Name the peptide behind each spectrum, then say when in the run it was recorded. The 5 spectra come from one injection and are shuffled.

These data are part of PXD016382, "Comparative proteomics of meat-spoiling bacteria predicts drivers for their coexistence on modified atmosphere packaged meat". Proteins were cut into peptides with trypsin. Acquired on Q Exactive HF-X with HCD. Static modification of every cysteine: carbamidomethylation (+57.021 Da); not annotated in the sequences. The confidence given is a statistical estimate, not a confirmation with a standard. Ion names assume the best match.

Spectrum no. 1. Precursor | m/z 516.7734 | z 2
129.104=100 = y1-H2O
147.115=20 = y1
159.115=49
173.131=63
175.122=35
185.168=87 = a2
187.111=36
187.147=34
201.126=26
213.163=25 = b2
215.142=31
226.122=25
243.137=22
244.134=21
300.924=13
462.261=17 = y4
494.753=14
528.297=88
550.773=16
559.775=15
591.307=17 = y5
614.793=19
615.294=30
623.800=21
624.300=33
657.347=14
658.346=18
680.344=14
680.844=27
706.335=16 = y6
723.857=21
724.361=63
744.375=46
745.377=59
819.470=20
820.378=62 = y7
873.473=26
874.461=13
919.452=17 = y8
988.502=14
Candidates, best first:
* IVNN(+0.98)ESEVK, good, 95%
Eluted at 27.3 min

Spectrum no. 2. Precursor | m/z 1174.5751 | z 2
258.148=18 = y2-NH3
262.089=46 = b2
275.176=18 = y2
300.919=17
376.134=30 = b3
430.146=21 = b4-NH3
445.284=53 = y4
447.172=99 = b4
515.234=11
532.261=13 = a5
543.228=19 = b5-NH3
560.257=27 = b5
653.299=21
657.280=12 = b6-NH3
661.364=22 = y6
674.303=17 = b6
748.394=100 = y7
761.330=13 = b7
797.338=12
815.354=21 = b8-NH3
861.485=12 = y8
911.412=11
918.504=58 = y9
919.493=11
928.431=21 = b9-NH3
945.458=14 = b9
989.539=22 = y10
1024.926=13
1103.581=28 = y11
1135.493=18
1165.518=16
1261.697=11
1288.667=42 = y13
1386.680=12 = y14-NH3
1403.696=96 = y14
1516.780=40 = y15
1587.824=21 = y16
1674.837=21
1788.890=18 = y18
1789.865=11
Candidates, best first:
* NM(+15.99)NALNSALN(+0.98)GQNAGISTDGIQK, firm, 99%
Eluted at 44.5 min

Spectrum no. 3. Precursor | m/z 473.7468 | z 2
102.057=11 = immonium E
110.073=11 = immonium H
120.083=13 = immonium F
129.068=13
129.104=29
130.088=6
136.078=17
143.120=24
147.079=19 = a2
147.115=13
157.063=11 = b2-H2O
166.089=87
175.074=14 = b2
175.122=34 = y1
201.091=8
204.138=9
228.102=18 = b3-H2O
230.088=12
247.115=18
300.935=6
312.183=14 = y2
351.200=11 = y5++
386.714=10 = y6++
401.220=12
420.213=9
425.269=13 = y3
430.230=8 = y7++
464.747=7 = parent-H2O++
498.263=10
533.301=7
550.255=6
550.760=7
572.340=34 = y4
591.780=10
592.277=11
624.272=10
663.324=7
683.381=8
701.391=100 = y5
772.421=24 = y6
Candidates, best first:
* SSAEFIHR, firm, 99%
Eluted at 29.6 min

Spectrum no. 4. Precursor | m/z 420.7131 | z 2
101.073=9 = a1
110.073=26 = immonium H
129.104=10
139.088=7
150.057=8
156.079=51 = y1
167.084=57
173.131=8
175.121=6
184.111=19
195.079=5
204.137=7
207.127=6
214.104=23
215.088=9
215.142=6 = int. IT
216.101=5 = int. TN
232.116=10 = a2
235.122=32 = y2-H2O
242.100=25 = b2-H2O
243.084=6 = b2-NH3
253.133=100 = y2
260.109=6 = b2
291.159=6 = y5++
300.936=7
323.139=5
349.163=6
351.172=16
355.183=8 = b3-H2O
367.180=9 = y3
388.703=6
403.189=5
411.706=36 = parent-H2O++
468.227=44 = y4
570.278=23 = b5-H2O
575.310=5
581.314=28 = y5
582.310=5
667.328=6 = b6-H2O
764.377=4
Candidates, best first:
* QMITNPH, firm, 99%
Eluted at 27.4 min

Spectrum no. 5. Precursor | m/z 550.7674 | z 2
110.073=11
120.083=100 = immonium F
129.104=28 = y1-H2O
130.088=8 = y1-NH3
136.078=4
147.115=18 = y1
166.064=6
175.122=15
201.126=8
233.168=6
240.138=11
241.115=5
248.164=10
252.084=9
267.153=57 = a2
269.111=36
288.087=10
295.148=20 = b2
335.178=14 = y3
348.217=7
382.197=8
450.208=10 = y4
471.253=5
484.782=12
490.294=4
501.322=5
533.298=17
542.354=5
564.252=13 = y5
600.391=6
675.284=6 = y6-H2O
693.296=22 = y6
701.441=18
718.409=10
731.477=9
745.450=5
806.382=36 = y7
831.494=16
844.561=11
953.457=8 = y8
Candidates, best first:
* FFIENN(+0.98)GMK, firm, 98%
Eluted at 46.1 min